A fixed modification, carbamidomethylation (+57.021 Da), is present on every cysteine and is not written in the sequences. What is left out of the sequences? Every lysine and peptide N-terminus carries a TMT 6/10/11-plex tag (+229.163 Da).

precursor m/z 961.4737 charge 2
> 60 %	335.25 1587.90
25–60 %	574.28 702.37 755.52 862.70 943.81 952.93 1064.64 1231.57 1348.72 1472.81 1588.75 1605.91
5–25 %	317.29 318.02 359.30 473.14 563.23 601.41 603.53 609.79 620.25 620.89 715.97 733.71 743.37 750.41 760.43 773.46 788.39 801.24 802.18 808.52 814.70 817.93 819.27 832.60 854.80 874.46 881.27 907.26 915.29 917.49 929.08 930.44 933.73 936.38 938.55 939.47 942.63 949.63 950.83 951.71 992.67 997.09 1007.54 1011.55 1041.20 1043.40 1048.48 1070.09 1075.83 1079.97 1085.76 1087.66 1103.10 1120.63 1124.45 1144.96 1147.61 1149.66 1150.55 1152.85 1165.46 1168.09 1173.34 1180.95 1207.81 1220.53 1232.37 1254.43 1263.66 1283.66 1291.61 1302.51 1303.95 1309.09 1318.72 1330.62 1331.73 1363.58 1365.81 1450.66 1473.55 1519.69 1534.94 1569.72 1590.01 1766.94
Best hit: SAWQATTQQAGLDCR (high, 99%)
Cleavages seen: 12 of 14; Precursor neutral mass: 1920.933 Da; Order not shown by the fragments: T7-Q8, C14-R15
Assignments:
317.29  b1+
318.02  y2-NH3+
335.25  y2+
563.23  y4+
574.28  b3+
620.25  y5+
702.37  b4+
755.52  b5-H2O+
773.46  b5+
819.27  y7+
874.46  b6+
930.44  y8-NH3+
952.93  precursor-H2O++
1048.48  y9+
1149.66  y10+
1150.55  y10+ isotope
1220.53  y11+
1231.57  b9+
1302.51  b10+
1330.62  y12-H2O+
1331.73  y12-NH3+ or a11+
1348.72  y12+
1472.81  b12+
1534.94  y13+
1569.72  b13-H2O+
1587.90  b13+
1588.75  b13+ isotope
1605.91  y14+

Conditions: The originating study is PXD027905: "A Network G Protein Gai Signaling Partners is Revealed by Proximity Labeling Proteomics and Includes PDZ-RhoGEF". The sample under study is from Homo sapiens. The proteins were cleaved with trypsin. Recorded with CID fragmentation (instrument: Orbitrap Fusion). Fragment m/z values are accurate only to about 0.5.